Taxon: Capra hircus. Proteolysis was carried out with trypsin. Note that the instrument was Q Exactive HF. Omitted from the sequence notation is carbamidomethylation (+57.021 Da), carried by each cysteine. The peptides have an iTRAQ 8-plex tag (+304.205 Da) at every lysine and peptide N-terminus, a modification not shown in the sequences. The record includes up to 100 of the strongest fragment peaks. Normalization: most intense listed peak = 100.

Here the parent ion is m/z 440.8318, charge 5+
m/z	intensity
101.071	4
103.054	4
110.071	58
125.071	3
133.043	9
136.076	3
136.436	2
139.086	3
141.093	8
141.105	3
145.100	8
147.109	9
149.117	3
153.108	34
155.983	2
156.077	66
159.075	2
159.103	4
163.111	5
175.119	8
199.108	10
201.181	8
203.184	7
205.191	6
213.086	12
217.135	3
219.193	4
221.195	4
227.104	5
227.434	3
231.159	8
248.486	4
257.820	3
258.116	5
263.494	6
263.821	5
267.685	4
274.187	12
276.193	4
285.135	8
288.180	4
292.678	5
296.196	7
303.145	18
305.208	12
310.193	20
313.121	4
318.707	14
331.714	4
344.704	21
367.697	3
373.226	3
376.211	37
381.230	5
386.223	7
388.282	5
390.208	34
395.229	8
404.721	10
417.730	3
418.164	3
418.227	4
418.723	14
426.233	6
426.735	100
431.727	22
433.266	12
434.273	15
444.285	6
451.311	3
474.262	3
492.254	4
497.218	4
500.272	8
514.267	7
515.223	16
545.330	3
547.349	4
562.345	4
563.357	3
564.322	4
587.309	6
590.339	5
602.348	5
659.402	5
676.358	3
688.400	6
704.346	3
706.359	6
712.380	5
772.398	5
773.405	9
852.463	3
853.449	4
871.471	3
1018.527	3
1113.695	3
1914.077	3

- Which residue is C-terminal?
  H, histidine.

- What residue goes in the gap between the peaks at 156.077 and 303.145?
  The observed gap, 147.068, agrees with the residue mass of phenylalanine (F), 147.068.

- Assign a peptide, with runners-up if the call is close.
  RTGCTFPEKPDFH
Conf.: almost certain
Competing matches: -

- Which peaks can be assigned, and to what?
  156.077 = y1, 303.145 = y2, 418.164 = y3, 515.223 = y4, 258.116 = y4^2, 474.262 = y5^2, 587.309 = y7^2, 231.159 = b1^2, 310.193 = b3^2, 390.208 = b4^2, 514.267 = b6^2, 285.135 = y2-H2O, 497.218 = y4-H2O, 545.330 = b2-NH3, 602.348 = b3-NH3, 431.727 = b5-H2O^2, 659.402 = PEK internal, 110.071 = imm H, 133.043 = imm C(cam), 305.208 = whole tag

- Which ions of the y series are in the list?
  y1, y2, y3, y4, y5 and y7.